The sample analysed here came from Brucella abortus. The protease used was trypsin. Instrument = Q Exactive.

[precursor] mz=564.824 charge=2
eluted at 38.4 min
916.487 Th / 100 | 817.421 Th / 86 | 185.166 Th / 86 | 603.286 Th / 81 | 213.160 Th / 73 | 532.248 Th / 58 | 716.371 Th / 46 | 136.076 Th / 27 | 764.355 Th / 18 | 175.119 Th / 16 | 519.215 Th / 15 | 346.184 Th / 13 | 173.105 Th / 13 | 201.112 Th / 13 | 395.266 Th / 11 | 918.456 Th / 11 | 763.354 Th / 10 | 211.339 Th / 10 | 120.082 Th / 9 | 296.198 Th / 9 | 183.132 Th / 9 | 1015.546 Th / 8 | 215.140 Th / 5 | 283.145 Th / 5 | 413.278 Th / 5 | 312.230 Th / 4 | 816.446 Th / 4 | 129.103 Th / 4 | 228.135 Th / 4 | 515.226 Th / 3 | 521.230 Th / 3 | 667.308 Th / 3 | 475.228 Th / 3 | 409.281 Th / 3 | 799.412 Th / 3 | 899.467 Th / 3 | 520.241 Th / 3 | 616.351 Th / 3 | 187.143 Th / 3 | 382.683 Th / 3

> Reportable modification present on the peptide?
Negative.

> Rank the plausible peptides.
IVVTLAGEGNR (confidence 99%)

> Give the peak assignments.
- y1, 175.12
- y3, 346.18
- y4, 475.23
- y5, 532.25
- y6, 603.29
- y7, 716.37
- y8, 817.42
- y9, 916.49
- b2, 213.16
- b3, 312.23
- b4, 413.28
- y5-NH3, 515.23
- y8-H2O, 799.41
- y9-NH3, 899.47
- b4-H2O, 395.27
- a2, 185.17
- int. TL-CO, 187.14
- int. TL, 215.14

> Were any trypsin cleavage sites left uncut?
Count: 0.

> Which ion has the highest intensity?
m/z 916.487 = y9; the last 9 residues (VTLAGEGNR), charge 1+.

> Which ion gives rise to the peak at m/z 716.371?
The annotation at m/z 716.371 is y7, which stands for the last 7 residues (LAGEGNR), charge 1+.

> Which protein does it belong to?
histidine kinase (bvrS, Q57AG8), residues 508 to 518.